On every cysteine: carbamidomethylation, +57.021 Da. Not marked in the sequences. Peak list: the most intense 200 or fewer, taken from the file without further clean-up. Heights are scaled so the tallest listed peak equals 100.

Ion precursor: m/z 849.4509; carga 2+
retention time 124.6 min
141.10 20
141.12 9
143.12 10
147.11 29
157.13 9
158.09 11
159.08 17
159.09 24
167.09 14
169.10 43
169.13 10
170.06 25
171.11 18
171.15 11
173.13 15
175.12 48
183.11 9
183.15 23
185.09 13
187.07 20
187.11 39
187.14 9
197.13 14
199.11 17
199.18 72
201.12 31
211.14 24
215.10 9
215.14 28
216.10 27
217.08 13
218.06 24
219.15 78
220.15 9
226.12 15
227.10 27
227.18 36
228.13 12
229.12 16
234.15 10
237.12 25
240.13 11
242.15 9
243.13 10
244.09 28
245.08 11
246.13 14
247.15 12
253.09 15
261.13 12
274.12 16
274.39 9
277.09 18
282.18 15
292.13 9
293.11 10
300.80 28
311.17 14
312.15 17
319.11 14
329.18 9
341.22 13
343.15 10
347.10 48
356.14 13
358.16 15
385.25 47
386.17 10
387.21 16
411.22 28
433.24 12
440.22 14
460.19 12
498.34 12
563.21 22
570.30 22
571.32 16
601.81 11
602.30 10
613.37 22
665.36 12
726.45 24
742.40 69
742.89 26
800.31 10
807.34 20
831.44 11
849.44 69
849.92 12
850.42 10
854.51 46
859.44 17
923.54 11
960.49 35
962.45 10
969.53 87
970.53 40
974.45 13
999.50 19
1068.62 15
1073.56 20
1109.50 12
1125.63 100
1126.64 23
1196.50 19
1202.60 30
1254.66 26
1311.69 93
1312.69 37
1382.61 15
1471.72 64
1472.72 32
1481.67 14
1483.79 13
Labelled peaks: 158.09 [y1-NH3], 175.12 [y1], 199.18 [a2], 227.18 [b2], 244.09 [int(GEG)], 347.10 [int(CGE)], 385.25 [y3], 387.21 [b3], 460.19 [int(LCGE)], 498.34 [y4], 613.37 [y5], 726.45 [y6], 854.51 [y7], 969.53 [y8], 970.53 [y8 M+1], 1068.62 [y9], 1125.63 [y10], 1126.64 [y10 M+1], 1254.66 [y11], 1311.69 [y12], 1312.69 [y12 M+1], 1471.72 [y13], 1472.72 [y13 M+1]
Candidate: ILCGEGVDQLS(fo)LPLR
Estimated confidence: 0.90
Modifications: formylation on S11; Chemical formula: C73H124N20O24S; Calculated mass: 1696.8818 Da; Error: +3.2 ppm; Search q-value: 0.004; Taxon: Rattus norvegicus; Residues the ladder does not order: P13-L14

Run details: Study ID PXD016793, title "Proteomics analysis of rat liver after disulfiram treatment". Origin (species): Rattus norvegicus. Sample details: strain: Sprague-Dawley; material: liver; treatment: none (standard diet alone); dose: 0 mg/kg body weight; medium: standard diet; time: 12 weeks. Proteins were cut into peptides with trypsin. The fragmentation method was HCD, and the measurements were made on Q Exactive.